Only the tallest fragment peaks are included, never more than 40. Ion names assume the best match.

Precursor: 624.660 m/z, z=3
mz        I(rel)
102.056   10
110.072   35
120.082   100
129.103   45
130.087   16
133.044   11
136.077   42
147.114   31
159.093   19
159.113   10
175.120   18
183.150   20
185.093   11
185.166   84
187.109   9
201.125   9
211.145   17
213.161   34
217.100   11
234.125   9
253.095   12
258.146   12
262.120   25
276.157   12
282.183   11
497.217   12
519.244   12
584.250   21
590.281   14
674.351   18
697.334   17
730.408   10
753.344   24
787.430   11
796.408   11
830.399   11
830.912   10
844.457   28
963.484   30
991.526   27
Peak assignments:
ion	m/z
imm. E	102.06
imm. H	110.07
imm. F	120.08
y1-H2O	129.10
y1-NH3	130.09
imm. Y	136.08
y1	147.11
int. VS-CO	159.11
int. IP-CO	183.15
int. SP	185.09
a2	185.17
int. VS	187.11
int. IP	211.15
b2	213.16
int. HD	253.10
y2-H2O	258.15
y2	276.16
b3-H2O	282.18
int. PFHD	497.22
y4	519.24
y5	590.28
y6	753.34
b7	796.41
y8	963.48
Best candidate: LVSPFHDIPLYANEEK
Confidence in the match: high, 99%
Other candidates: none close
Formula: C87H130N20O26
Explained intensity: 71%
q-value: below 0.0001
Source protein: Inorganic pyrophosphatase (IPP1, P83777)
Residues: 27-42

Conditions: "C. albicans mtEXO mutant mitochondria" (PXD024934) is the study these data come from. Organism of origin: Candida albicans. Sample details: material: isolated mitochondria; extract: FASP trypsin digest. Protease used: trypsin. Run on LTQ Orbitrap Elite, fragmented with HCD.